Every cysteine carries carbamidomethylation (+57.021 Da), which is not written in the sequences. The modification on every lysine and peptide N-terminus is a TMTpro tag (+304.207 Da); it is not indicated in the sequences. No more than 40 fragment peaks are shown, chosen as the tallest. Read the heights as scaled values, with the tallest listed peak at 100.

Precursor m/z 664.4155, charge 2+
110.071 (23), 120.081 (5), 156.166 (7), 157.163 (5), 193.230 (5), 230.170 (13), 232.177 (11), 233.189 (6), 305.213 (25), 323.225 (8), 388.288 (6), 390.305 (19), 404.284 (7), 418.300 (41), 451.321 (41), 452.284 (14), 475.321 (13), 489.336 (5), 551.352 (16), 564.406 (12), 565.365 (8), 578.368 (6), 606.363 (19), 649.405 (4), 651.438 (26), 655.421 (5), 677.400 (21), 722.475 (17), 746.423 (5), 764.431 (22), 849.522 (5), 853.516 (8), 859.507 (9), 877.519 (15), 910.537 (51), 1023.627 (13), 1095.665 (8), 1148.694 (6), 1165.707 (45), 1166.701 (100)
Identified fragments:
451.321: y(1)
564.406: y(2)
651.438: y(3)
722.475: y(4)
853.516: y(5)
910.537: y(6)
418.300: b(1)
475.321: b(2)
606.363: b(3)
677.400: b(4)
764.431: b(5)
877.519: b(6)
746.423: b(5)-H2O
859.507: b(6)-H2O
390.305: a(1)
578.368: a(3)
649.405: a(4)
849.522: a(6)
305.213: intact tag
Assignment: IGMASLK
P(correct): 0.95
Mods: only the fixed ones | Monoisotopic mass: 1326.8190 Da | Precursor mass error: -2.0 ppm | Precursor neutral mass: 1326.816 Da | Order not shown by the fragments: none

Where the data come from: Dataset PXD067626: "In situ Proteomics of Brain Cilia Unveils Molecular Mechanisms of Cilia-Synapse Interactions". This sample is of Mus musculus origin. The sample: extract: streptavidin-enriched biotinylated proteins; fraction: fraction 1. Digestion: trypsin. The data were collected using HCD fragmentation.